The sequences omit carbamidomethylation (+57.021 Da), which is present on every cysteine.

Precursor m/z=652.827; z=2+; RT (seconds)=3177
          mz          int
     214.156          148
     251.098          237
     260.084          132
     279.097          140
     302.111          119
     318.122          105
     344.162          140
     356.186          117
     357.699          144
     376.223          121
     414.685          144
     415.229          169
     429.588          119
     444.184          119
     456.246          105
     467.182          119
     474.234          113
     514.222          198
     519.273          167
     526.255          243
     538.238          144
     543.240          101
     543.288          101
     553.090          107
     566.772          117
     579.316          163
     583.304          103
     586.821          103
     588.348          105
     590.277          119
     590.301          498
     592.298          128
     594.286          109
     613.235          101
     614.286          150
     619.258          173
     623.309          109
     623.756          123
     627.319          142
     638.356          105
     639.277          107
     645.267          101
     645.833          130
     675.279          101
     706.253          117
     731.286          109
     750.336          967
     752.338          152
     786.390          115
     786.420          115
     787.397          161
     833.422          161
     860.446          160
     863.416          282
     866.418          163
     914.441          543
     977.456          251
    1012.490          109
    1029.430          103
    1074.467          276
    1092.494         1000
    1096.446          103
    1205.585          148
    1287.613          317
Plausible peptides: {"VIDNLCAALCR": "99%"}
Modified residues: only the fixed ones
Chemical formula: C53H93N17O17S2
Bonds covered: 7 of 10
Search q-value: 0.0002
Residues the ladder does not order: A8-R11
Peak annotations:
318.122,y2-NH3
456.246,int(IDNL)
519.273,y4
538.238,y9-NH3^2
590.301,y5
594.286,y10-H2O^2
750.336,y6
786.390,b7
863.416,y7
977.456,y8
1074.467,y9-H2O
1092.494,y9
1205.585,y10

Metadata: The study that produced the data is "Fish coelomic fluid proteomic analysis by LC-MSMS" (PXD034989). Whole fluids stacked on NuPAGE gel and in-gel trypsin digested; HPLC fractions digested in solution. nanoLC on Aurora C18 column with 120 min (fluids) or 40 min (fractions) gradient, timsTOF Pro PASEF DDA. Proteins were digested with trypsin. The spectra were recorded on timsTOF Pro.